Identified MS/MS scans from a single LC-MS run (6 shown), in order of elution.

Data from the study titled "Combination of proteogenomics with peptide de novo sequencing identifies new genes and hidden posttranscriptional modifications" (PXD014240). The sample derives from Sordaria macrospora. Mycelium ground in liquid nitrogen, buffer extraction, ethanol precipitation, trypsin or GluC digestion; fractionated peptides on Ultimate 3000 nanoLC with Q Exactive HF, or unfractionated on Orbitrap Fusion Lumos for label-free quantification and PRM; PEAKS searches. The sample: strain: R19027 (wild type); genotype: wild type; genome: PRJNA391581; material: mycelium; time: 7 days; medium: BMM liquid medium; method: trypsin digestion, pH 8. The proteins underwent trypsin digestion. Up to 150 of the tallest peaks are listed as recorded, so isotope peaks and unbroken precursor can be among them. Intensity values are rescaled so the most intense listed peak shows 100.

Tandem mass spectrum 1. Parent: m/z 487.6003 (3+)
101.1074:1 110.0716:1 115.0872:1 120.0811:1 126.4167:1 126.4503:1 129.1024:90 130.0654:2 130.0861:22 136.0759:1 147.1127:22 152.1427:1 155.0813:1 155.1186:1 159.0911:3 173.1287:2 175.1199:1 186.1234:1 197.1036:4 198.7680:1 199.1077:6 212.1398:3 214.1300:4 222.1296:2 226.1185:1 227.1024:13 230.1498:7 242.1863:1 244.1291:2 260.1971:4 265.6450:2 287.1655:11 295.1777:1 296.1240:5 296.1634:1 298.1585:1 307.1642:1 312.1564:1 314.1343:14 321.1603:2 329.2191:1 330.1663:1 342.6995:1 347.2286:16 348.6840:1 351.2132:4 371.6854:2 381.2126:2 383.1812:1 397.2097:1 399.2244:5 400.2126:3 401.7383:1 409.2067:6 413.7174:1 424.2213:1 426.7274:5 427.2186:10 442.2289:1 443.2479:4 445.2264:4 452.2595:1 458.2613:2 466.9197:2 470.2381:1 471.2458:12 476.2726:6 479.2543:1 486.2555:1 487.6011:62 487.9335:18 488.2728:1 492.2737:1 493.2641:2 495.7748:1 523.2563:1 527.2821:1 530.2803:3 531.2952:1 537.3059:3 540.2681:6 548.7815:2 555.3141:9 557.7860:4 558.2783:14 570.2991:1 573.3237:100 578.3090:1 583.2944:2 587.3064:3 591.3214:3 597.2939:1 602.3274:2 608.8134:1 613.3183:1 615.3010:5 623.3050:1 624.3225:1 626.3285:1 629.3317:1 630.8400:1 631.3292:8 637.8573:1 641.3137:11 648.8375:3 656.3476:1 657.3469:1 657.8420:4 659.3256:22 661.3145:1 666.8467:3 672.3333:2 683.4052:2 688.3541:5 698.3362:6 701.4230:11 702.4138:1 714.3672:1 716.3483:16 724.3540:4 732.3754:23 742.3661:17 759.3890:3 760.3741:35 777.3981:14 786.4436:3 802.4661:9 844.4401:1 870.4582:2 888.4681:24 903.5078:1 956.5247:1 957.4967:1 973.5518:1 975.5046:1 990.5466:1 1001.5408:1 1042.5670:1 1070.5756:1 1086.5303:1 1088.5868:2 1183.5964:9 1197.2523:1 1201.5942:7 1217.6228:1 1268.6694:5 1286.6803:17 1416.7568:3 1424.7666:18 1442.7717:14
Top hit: GRWASTTKPESLK 0.99
PTMs: none; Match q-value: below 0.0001; From protein: Glutathione peroxidase (SMACR_06594, A0A8S8ZXK0); Taxon: Sordaria macrospora
Labelled peaks:
immonium K: 101.11
y1-H2O+: 129.10
y1-NH3+: 130.09
y1+: 147.11
immonium W: 159.09
b2-NH3+: 197.10
internal-PE-CO: 199.11
internal-TK-H2O: 212.14
b2+: 214.13
internal-PE: 227.10
internal-TK: 230.15
y2-H2O+: 242.19
y2+: 260.20
y5++: 287.17
internal-PES-H2O: 296.12
internal-PES: 314.13
b6-H2O++: 321.16
y3-H2O+: 329.22
b6++: 330.17
y6-NH3++: 342.70
y3+: 347.23
y6++: 351.21
b7-H2O++: 371.69
b3-NH3+: 383.18
b3+: 400.21
y7++: 401.74
internal-PESL: 427.22
internal-KPES: 442.23
a4+: 443.25
y8++: 452.26
y4-H2O+: 458.26
b4+: 471.25
y4+: 476.27
p+++: 487.60
p+++ isotope: 487.93
p+++ 2nd isotope: 488.27
b9++: 493.26
y9++: 495.77
a5+: 530.28
y10++: 531.30
b5-H2O+: 540.27
b10-H2O++: 548.78
y5-H2O+: 555.31
b10++: 557.79
b5+: 558.28
y5+: 573.32
a6+: 631.33
b6-H2O+: 641.31
b12-H2O++: 648.84
b12++: 657.84
b6+: 659.33
y6-H2O+: 683.41
y6+: 701.42
a7+: 732.38
b7-H2O+: 742.37
b7+: 760.37
y7+: 802.47
b8-H2O+: 870.46
b8+: 888.47
y8+: 903.51
y9+: 990.55
b11+: 1201.59

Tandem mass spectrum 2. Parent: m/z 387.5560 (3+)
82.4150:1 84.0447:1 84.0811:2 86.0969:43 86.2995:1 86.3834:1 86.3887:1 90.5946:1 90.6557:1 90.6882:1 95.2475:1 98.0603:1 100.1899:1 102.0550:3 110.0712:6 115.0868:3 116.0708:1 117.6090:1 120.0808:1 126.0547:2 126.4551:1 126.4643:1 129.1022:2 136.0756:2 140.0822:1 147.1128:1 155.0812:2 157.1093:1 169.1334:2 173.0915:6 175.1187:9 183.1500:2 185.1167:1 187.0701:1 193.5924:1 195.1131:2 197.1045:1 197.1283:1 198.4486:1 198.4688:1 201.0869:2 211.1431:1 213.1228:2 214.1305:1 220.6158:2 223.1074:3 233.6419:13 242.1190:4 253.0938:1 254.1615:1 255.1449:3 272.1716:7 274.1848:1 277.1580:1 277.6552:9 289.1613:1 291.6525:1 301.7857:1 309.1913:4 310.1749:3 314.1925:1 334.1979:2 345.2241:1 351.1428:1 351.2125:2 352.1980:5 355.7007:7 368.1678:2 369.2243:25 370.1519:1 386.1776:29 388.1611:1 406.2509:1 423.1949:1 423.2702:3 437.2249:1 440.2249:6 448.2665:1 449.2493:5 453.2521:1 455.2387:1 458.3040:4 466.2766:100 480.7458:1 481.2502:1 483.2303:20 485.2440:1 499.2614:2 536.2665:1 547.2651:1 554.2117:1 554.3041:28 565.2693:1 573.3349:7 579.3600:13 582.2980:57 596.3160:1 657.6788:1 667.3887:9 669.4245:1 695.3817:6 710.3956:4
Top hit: GRGDPVLPPPR 0.99
PTMs: none; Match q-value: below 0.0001; From protein: Exocyst complex component Sec3 PIP2-binding N-terminal domain-containing protein (SMACR_00690, A0A8S8ZXZ4); Taxon: Sordaria macrospora
Labelled peaks:
immonium L/I: 86.10
y1-H2O+: 157.11
internal-PV-CO: 169.13
y1+: 175.12
internal-LP-CO: 183.15
y3++: 185.12
b4++: 193.59
internal-PP: 195.11
b2-NH3+: 197.10
internal-PV: 197.13
internal-LP: 211.14
b2+: 214.13
y4++: 233.64
b5++: 242.12
y2-H2O+: 254.16
y2-NH3+: 255.14
y2+: 272.17
b6++: 291.65
y3-H2O+: 351.21
y3-NH3+: 352.20
b4-H2O+: 368.17
y3+: 369.22
y4-H2O+: 448.27
y4-NH3+: 449.25
a5+: 455.24
y4+: 466.28
b5+: 483.23
a6+: 554.30
b6-NH3+: 565.27
y5+: 579.36
b6+: 582.30
a7+: 667.39
b7+: 695.38

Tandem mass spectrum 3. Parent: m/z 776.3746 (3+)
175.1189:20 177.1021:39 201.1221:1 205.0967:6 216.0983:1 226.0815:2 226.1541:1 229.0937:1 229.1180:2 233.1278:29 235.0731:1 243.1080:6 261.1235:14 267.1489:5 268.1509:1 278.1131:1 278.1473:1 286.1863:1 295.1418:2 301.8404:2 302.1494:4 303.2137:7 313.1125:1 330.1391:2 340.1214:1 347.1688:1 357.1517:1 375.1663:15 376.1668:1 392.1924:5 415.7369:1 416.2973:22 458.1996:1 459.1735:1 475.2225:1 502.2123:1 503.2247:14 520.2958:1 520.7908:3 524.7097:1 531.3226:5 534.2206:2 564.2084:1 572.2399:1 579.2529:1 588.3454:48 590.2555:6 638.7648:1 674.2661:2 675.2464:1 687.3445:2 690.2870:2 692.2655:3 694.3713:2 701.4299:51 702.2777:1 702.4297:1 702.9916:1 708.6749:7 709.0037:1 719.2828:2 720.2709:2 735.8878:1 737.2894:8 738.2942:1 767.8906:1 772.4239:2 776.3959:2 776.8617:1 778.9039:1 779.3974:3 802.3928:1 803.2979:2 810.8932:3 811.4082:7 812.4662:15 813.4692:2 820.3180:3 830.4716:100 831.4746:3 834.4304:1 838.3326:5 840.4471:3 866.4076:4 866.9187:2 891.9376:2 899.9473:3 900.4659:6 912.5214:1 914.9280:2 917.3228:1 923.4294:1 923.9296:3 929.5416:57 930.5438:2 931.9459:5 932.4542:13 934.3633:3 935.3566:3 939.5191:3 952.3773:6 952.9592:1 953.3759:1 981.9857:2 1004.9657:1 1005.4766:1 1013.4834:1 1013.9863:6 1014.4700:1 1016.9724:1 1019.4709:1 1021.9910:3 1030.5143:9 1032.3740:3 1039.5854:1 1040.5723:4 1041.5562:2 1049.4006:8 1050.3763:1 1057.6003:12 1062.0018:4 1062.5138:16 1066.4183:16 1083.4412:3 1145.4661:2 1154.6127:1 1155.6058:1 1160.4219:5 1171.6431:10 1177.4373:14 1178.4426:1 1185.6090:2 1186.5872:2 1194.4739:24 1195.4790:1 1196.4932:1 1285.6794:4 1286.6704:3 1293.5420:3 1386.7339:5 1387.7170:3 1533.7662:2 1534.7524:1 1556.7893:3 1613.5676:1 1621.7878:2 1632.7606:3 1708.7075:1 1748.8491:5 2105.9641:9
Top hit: GFPYNQSM[Oxidation]TNNQVELGDLKR 0.99
PTMs: oxidation on M8; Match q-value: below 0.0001; From protein: MIF4G domain-containing protein (SMACR_02142, A0A8S8ZRA9); Taxon: Sordaria macrospora
Labelled peaks:
y1+: 175.12
a2+: 177.10
internal-VE-CO: 201.12
b2+: 205.10
internal-QS: 216.10
internal-NN: 229.09
internal-VE: 229.12
internal-PY-CO: 233.13
internal-SM[Oxidation]: 235.07
internal-NQ: 243.11
internal-PY: 261.12
internal-YN: 278.11
y2-NH3+: 286.19
b3+: 302.15
y2+: 303.21
internal-NQS: 330.14
internal-NNQ: 357.15
internal-PYN: 375.17
internal-PYN isotope: 376.17
y7++: 415.74
y3+: 416.30
internal-TNNQ: 458.20
internal-PYNQ: 503.22
y9-H2O++: 520.30
y9-NH3++: 520.79
y4+: 531.32
b5+: 579.25
y5+: 588.35
internal-PYNQS: 590.26
b6-NH3+: 690.29
y6+: 701.43
y6+ isotope: 702.43
internal-PYNQSM[Oxidation]: 737.29
internal-PYNQSM[Oxidation] isotope: 738.29
y14-CH4SO++: 778.90
y14-NH3++: 802.39
y14++: 810.89
y7-H2O+: 812.47
y7-H2O+ isotope: 813.47
y7+: 830.47
y7+ isotope: 831.47
y15-NH3++: 866.41
y8-NH3+: 912.52
y16-NH3++: 923.43
y8+: 929.54
y8+ isotope: 930.54
y16++: 931.95
y17-NH3++: 1004.97
y17++: 1013.48
y9-H2O+: 1039.59
y9-NH3+: 1040.57
y9+: 1057.60
y18++: 1062.00
y10-NH3+: 1154.61
y10-NH3+ isotope: 1155.61
y10+: 1171.64
y11+: 1285.68
y12+: 1386.73
y13+: 1533.77
y15+: 1748.85
y18-NH3+: 2105.96

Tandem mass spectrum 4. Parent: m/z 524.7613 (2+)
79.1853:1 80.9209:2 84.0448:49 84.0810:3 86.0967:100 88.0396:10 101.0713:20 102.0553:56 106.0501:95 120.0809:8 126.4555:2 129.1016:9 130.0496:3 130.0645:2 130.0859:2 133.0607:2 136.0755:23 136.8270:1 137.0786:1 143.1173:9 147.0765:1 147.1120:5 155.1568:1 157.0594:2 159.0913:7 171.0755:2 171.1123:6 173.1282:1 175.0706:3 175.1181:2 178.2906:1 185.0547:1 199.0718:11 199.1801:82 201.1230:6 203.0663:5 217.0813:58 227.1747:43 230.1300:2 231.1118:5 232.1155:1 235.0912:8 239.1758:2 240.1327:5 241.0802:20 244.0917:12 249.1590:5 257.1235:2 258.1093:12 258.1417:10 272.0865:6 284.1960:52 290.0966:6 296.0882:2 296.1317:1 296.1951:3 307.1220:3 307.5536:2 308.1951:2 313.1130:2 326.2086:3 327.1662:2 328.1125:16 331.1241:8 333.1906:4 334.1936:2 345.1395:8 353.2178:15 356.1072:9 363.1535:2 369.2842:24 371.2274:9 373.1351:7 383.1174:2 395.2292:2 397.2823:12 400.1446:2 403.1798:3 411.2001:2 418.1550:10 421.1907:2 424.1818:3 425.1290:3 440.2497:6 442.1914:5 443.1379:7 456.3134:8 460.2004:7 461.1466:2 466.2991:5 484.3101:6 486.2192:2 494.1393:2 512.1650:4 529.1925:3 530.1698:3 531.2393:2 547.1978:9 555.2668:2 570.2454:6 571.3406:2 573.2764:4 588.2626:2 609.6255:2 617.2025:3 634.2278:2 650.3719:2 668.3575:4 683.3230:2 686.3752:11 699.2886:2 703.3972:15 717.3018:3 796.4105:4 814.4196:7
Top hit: LLGLSSDQES 0.99
PTMs: none; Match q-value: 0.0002; From protein: Uncharacterized protein (SMACR_01553, A0A8S9A366); Taxon: Sordaria macrospora
Labelled peaks:
immonium E-H2O: 84.04
immonium L/I: 86.10
y1-H2O+: 88.04
immonium Q: 101.07
immonium E: 102.06
y1+: 106.05
internal-LG-CO: 143.12
internal-SS-CO: 147.08
internal-SS-H2O: 157.06
internal-LG: 171.11
internal-LS-CO: 173.13
internal-SS: 175.07
internal-SD-H2O: 185.05
a2+: 199.18
internal-LS: 201.12
internal-SD: 203.07
y2-H2O+: 217.08
b2+: 227.17
y2+: 235.09
internal-GLS-H2O: 240.13
internal-DQ: 244.09
internal-QE: 258.11
internal-GLS: 258.14
internal-SSD-H2O: 272.09
b3+: 284.20
internal-SSD: 290.10
internal-SDQ-H2O: 313.11
internal-SDQ: 331.12
y3-H2O+: 345.14
y3+: 363.15
a4+: 369.28
internal-LGLS: 371.23
internal-DQE: 373.14
b4+: 397.28
internal-LSSD: 403.18
internal-SSDQ: 418.16
a5+: 456.31
y4-NH3+: 461.15
b5-H2O+: 466.30
b5+: 484.31
y5-H2O+: 547.20
b6+: 571.34
y6-H2O+: 634.23
b7-H2O+: 668.36
b7+: 686.38
b8-H2O+: 796.41
b8+: 814.42

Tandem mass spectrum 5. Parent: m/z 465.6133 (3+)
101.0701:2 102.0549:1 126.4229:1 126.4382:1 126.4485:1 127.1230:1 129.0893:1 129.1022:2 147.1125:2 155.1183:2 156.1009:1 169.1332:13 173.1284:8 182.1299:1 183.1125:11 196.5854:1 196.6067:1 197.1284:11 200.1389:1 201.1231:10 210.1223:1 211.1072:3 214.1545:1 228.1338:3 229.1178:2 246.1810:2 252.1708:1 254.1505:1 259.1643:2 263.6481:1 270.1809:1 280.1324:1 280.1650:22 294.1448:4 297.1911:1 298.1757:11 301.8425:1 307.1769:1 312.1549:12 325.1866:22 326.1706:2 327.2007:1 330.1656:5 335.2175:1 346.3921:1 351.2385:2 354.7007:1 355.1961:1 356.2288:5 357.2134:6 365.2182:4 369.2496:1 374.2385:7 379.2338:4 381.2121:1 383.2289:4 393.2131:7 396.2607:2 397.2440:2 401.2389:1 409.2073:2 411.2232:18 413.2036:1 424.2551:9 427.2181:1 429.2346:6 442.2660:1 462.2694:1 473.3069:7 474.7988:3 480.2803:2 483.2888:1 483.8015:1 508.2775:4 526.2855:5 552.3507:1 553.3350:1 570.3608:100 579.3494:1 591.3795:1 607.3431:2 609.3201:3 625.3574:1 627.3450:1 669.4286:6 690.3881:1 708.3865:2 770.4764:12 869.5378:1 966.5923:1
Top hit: EVTVPVTVPVQVK 0.99
PTMs: none; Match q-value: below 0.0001; From protein: DUF1479 domain protein (SMACR_09161, A0A8S8ZTB3); Taxon: Sordaria macrospora
Labelled peaks:
immonium Q: 101.07
a1+: 102.05
y1-H2O+: 129.10
y1+: 147.11
internal-VP-CO: 169.13
internal-VP: 197.13
internal-VQ-CO: 200.14
a2+: 201.12
b2-H2O+: 211.11
internal-VQ: 228.13
b2+: 229.12
y2+: 246.18
internal-TVP-H2O: 280.17
internal-TVP: 298.18
b3-H2O+: 312.15
internal-PVQ: 325.19
internal-VQV: 327.20
b3+: 330.17
y6++: 335.22
y3-H2O+: 356.23
y3-NH3+: 357.21
y3+: 374.24
internal-VTVP: 397.24
a4+: 401.24
b4-H2O+: 411.22
internal-VPVQ: 424.26
b4+: 429.23
y4+: 473.31
y9-H2O++: 474.80
y9++: 483.80
b5-H2O+: 508.28
b5+: 526.29
y5-NH3+: 553.34
y5+: 570.36
b6-H2O+: 607.34
b6+: 625.36
y6+: 669.43
b7-H2O+: 708.39
y7+: 770.48
y8+: 869.54
y9+: 966.59

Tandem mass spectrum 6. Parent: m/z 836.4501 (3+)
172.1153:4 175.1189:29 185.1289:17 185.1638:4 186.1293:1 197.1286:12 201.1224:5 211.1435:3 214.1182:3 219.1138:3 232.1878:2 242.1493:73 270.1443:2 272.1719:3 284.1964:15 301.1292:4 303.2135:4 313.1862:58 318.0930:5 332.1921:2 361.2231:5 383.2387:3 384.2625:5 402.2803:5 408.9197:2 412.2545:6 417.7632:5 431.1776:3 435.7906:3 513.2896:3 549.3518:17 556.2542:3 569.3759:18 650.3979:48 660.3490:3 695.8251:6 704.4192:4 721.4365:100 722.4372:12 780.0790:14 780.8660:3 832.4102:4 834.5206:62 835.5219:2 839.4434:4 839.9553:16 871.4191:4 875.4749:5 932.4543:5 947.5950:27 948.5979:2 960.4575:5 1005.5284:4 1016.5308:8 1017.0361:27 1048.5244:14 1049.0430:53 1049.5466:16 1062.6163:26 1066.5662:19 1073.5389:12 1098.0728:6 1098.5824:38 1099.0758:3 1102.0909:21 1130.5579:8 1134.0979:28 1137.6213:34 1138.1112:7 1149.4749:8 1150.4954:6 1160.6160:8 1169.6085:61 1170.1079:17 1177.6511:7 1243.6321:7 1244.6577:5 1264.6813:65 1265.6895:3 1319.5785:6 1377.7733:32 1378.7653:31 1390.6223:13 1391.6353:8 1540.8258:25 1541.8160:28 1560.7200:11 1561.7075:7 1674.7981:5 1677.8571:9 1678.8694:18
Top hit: AVAAVSM[Oxidation]LAHYLSDDLLATFVKR 0.99
PTMs: oxidation on M7; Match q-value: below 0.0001; From protein: TATA-binding protein interacting (TIP20) domain-containing protein (SMACR_07972, A0A8S8ZMD9); Taxon: Sordaria macrospora
Labelled peaks:
y1+: 175.12
internal-LA: 185.13
internal-LS: 201.12
b3+: 242.15
internal-HY: 301.13
y2+: 303.21
b4+: 313.19
internal-SDD: 318.09
y6++: 361.22
y3+: 402.28
b5+: 412.25
y7++: 417.76
internal-LSDD: 431.18
y4+: 549.35
y5+: 650.40
y6-NH3+: 704.42
y6+: 721.44
y6+ isotope: 722.44
b15++: 780.87
y7+: 834.52
y7+ isotope: 835.52
y14++: 839.44
y8+: 947.60
y8+ isotope: 948.60
y18++: 1048.52
y9+: 1062.62
b11-CH4SO+: 1066.57
y19++: 1098.07
b11+: 1130.56
y10-NH3+: 1160.62
y10+: 1177.65
b12+: 1243.63
y11+: 1264.68
y11+ isotope: 1265.69
y12+: 1377.77
y12+ isotope: 1378.77
y13+: 1540.83
y13+ isotope: 1541.82
b15+: 1560.72
y14+: 1677.86
y14+ isotope: 1678.87